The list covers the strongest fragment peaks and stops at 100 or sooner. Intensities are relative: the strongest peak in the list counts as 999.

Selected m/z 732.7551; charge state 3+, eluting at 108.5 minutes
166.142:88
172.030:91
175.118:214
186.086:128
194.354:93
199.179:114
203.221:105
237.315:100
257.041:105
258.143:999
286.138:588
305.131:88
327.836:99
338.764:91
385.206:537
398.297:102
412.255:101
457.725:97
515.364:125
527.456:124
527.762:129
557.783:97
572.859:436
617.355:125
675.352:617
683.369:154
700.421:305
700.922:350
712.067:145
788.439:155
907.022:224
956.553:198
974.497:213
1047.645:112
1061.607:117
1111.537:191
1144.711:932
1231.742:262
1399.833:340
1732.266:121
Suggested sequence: (cam)-DIVINANPASPPLSLLVLHR (30%); D(cam)IVINANPASPPLSLLVLHR (5%); none of these (65%)
The doubt is over which residue is modified.
Neutral mass: 2195.243 Da
Peak annotations under the best match:
ion	m/z
y1	175.12
y10	1144.71
y10++	572.86
y11	1231.74
y13	1399.83
y13++	700.42
b2	286.14
b3	385.21
b6	683.37
a2	258.14
internal-NA	186.09
y13++ 13C	700.92

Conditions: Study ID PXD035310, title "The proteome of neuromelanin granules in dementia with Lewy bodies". Species sampled: Homo sapiens. Proteins were digested with trypsin. Recorded with HCD fragmentation (instrument: Orbitrap Fusion Lumos).